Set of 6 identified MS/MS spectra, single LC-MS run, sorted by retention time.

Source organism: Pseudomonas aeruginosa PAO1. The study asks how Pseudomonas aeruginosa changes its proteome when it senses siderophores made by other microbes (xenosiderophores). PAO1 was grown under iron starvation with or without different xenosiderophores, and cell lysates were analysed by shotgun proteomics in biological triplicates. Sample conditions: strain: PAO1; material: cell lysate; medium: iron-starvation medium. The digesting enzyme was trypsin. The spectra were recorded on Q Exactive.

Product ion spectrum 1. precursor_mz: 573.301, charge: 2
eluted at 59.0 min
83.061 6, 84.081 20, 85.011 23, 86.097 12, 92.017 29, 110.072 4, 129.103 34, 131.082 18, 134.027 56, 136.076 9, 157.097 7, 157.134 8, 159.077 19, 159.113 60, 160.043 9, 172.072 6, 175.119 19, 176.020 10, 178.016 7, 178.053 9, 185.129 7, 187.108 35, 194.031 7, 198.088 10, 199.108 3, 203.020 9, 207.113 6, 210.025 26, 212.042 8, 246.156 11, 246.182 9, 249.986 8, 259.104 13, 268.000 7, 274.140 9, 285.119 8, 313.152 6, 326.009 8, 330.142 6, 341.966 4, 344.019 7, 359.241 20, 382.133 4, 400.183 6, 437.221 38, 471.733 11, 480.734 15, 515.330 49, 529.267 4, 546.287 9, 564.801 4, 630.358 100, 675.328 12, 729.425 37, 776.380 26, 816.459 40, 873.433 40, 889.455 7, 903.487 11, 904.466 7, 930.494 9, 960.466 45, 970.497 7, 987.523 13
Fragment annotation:
y1	175.119
y2	246.156
y3	359.241
y5	515.330
y6	630.358
y7	729.425
y8	816.459
y9	930.494
y10	987.523
b2	159.077
b4	330.142
y10-NH3	970.497
y11-NH3++	529.267
b3-H2O	198.088
a2	131.082
internal SGN	259.104
immonium L/I	86.097
Sequence: ASGNSVDGVLAR (almost certain, 99%)
Molecular formula: C46H80N16O18
Source protein: PspA/IM30 family protein (PA3731, Q9HXR1)
Order not fixed by the main ion series: A1-S2, G8-V9
Probable co-eluting peptide: SVSPTEELER, charge 2, m/z 573.79; its peaks: b2 187.108, b3 274.140, y4 546.287, y5 675.328, y6 776.380, y7 873.433, y8 960.466

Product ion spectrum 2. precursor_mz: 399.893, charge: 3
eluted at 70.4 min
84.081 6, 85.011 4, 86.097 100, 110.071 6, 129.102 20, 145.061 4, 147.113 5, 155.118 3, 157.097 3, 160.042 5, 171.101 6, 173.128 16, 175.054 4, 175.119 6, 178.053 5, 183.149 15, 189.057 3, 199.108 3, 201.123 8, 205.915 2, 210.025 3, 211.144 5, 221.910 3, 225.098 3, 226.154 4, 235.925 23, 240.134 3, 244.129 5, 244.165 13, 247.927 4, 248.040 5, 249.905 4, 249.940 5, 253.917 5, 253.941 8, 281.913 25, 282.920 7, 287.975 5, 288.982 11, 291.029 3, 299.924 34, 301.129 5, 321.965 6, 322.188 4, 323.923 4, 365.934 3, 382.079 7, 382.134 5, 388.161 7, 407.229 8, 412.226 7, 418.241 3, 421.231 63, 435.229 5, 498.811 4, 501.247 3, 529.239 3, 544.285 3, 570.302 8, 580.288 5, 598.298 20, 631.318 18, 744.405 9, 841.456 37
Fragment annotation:
y1	147.113
y2	244.165
y3	407.229
y4	544.285
y5	631.318
y6	744.405
y7	841.456
y7++	421.231
b2	201.123
y1-H2O	129.102
y2-H2O	226.154
y7-H2O++	412.226
b3-H2O	240.134
a2	173.128
internal SG	145.061
internal GV	157.097
internal PL-CO	183.149
internal PL	211.144
internal SH	225.098
internal SGV	244.129
internal HY	301.129
internal SHY	388.161
internal LSHY	501.247
internal PLSHY	598.298
immonium K-NH3	84.081
immonium L/I	86.097
immonium H	110.071
Sequence: LSGVPLSHYPK (almost certain, 99%)
Molecular formula: C56H88N14O15
Source protein: Aspartate ammonia-lyase (aspA, Q9HTD7)
Order not fixed by the main ion series: L1-S2, G3-V4

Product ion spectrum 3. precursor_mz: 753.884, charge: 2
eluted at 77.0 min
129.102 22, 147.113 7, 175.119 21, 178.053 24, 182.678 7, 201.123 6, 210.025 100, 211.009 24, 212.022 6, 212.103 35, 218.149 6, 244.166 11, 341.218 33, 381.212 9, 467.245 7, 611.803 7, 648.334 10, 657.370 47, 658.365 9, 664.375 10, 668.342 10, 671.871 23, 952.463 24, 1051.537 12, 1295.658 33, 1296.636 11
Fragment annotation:
y1	147.113
y2	244.166
y3	341.218
y9	952.463
y10	1051.537
y12	1295.658
y12++	648.334
b2	212.103
y1-H2O	129.102
Sequence: PNPFVEEAGPQPPK (highly likely, 90%)
Molecular formula: C69H103N17O21
Source protein: Pilus assembly protein PilZ (PA3353, Q9HYP3)
Order not fixed by the main ion series: P1-N2, P3-F4, E6-Q11

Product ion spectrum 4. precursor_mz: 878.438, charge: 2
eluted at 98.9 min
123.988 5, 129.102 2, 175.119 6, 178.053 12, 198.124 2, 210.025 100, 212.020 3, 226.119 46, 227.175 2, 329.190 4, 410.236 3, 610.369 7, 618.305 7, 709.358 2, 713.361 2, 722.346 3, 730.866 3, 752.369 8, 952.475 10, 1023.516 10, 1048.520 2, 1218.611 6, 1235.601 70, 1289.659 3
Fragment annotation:
y1	175.119
y6	752.369
y8	952.475
y9	1023.516
y11	1235.601
y11++	618.305
y13++	730.866
y13-NH3++	722.346
Sequence: (pyro)-QALPQPDASLSQQAYR (highly likely, 90%)
Molecular formula: C76H118N22O26
Source protein: Pyoverdine synthetase D (pvdD, Q9I182)
Order not fixed by the main ion series: Q1-L3, P4-Q5, P6-D7, S9-L10, S11-Y15

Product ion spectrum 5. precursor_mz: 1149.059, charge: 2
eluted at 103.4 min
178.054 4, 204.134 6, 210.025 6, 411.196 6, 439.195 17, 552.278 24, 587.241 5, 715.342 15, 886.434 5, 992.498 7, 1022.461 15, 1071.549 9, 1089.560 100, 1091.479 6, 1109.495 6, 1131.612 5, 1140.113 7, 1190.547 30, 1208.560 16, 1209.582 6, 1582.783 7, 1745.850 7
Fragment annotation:
y2	204.134
y9	992.498
y10	1089.560
y15	1582.783
y16	1745.850
b4	439.195
b5	552.278
b6	715.342
b9	1022.461
b10	1109.495
b11	1208.560
y10-H2O	1071.549
b10-H2O	1091.479
b11-H2O	1190.547
Sequence: VDSHLYSGYSVPPNYDSLVGK (highly likely, 90%)
Molecular formula: C104H153N25O34
Source protein: Biotin carboxylase (accC, P37798)
Order not fixed by the main ion series: V1-H4, S7-Y9, P13-V19, G20-K21

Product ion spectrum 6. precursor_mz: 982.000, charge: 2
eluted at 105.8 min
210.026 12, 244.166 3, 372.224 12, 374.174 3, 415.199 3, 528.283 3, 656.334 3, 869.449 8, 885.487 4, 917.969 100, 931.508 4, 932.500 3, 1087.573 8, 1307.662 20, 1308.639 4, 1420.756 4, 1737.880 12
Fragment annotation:
y11	1087.573
y13	1307.662
y14	1420.756
y17	1737.880
y17++	869.449
y18++	917.969
b7	656.334
internal PPGY	415.199
internal PPGYI	528.283
Sequence: GAPPGYIGYGEGGVLTEAVR (highly likely, 90%)
Molecular formula: C88H135N23O28
Source protein: AAA+ ATPase ClpV1 (clpV1, Q9I742)
Order not fixed by the main ion series: G1-A2, P4-Y6, G8-Y9, G10-R20